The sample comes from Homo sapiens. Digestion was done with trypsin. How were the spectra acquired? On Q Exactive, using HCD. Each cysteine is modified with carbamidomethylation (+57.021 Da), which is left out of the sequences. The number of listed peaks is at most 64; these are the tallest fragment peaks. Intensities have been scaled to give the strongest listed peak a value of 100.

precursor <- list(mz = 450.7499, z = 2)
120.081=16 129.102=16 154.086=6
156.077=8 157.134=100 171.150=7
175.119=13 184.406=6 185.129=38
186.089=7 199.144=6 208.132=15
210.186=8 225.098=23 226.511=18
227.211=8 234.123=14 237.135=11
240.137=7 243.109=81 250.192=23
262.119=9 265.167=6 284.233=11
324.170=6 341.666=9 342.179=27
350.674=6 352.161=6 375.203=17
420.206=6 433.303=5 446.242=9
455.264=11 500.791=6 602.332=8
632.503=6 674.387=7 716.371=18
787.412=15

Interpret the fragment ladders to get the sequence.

Precursor at m/z 450.7499 and 2+, hence neutral mass 899.485 Da.

y series | from C-terminus | start H2O + H+ (19.018):
y2 243.109: +224.091 = a gap consistent with H + S
y3 342.179: +99.070 = V
y4 455.264: +113.085 = L/I
y5 602.332: +147.068 = F
y6 716.371: +114.039 = N
y7 787.412: +71.041 = A
Final y -> MH+: 113.08 = L/I

b ions: N-terminus first, starting mass one proton (1.007):
b2 185.129: +184.122 = a gap consistent with A + L/I
b4 446.242: +261.113 = a gap consistent with F + N

Together the steps give LANFLV[224.091 Da], with each open stretch written as its mass. Leu and Ile weigh the same, so both are written L.

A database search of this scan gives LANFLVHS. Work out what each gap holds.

HS accounts for the 224.091 gap (calc. 224.091).
Calculated mass 899.487 Da; observed 899.485 Da.

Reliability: firm
Fragment annotation: 120.08 is imm F, 157.13 is a2+, 185.13 is b2+, 186.09 is internal AN, 225.10 is y2-H2O+, 234.12 is internal NF-CO, 237.14 is internal VH, 243.11 is y2+, 262.12 is internal NF, 324.17 is y3-H2O+, 342.18 is y3+, 375.20 is internal NFL, 446.24 is b4+, 455.26 is y4+, 602.33 is y5+, 716.37 is y6+, 787.41 is y7+